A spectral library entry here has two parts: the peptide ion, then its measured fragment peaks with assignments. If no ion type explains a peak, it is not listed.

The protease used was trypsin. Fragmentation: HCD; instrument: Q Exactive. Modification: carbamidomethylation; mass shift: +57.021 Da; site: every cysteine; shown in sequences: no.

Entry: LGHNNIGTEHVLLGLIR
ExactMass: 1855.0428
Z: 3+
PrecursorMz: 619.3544
data:
  102.055: 57  # immonium E
  110.071: 999  # immonium H
  143.117: 40  # a(2)
  175.118: 157  # y(1)
  195.087: 69  # int. GH
  199.179: 115  # int. LL-CO
  227.174: 44  # int. LL
  229.092: 71  # int. NN
  252.107: 50  # int. HN
  267.106: 52  # int. EH
  271.175: 35  # y(2)-NH3
  284.196: 57  # int. LLG
  290.158: 43  # b(3)-H2O
  308.170: 96  # b(3)
  458.306: 151  # y(4)
  460.802: 63  # y(8) 2+
  536.248: 41  # b(5)
  537.254: 120  # b(10) 2+
  562.652: 51  # y(15) 3+
  562.983: 82  # y(15) 3+ iso1
  571.389: 166  # y(5)
  586.787: 40  # b(11) 2+
  587.289: 41  # b(11) 2+ iso1
  649.333: 41  # b(6)
  684.472: 427  # y(6)
  783.539: 201  # y(7)
  920.589: 63  # y(8)
  936.448: 71  # b(9)
Confidence in the match: 0.99

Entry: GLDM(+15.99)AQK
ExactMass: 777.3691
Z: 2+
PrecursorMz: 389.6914
data:
  101.071: 30  # immonium Q
  129.102: 118  # y(1)-H2O
  130.086: 69  # y(1)-NH3
  143.117: 999  # a(2)
  147.112: 105  # y(1)
  171.112: 122  # b(2)
  200.103: 34  # int. AQ
  257.161: 36  # y(2)-H2O
  258.144: 63  # a(3)
  263.069: 84  # int. DM(+15.99)
  275.170: 36  # y(2)
  286.140: 28  # b(3)
  334.105: 66  # int. DM(+15.99)A
  346.207: 92  # y(3)
  357.691: 15  # precursor-CH4SO 2+
  429.244: 38  # y(4)-CH4SO
  493.242: 69  # y(4)
  544.270: 216  # y(5)-CH4SO
  591.245: 29  # y(5)-NH3
  608.268: 231  # y(5)
Confidence in the match: 0.99